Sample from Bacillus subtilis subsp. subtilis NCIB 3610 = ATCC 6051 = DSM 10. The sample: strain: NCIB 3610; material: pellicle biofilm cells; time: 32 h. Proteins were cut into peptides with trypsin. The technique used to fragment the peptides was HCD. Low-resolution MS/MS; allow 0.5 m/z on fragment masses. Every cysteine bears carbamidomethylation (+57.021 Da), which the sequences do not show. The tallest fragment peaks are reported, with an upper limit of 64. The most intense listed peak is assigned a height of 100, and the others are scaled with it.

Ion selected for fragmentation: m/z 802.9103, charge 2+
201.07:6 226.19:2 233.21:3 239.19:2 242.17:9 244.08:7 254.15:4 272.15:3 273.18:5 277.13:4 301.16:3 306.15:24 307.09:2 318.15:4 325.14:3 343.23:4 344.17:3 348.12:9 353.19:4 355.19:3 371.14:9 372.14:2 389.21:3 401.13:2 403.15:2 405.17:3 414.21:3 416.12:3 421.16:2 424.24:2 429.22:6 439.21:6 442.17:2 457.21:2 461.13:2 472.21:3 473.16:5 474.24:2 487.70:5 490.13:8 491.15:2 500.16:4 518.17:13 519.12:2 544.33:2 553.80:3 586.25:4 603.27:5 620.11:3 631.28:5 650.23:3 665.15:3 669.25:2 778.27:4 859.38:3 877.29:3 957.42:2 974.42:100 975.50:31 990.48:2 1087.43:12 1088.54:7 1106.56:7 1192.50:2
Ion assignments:
y_2+	306.15
y_3+	421.16
y_6+	650.23
y_7+	778.27
y_8+	877.29
y_8++	439.21
y_9+	974.42
y_9++	487.70
y_10+	1087.43
y_10++	544.33
b_3+	242.17
b_4+	371.14
b_5+	518.17
b_6+	631.28
y_3-H2O+	403.15
y_8-H2O+	859.38
y_9-NH3+	957.42
b_4-H2O+	353.19
b_5-H2O+	500.16
a_4+	343.23
a_5+	490.13
a_6+	603.27
b_4+ isotope	372.14
b_5+ isotope	519.12
y_9+ isotope	975.50
y_10+ isotope	1088.54
Peptide candidates: {"GLAEFIPVQSAADMR": "confident, 99%"}
PTMs: none; Formula: C70H113N19O22S; Bonds covered: 9 of 14; Protein match: Coenzyme A biosynthesis bifunctional protein CoaBC (coaBC, O35033); Residues: 246-260; Order not shown by the fragments: G1-A3, S10-A12, M14-R15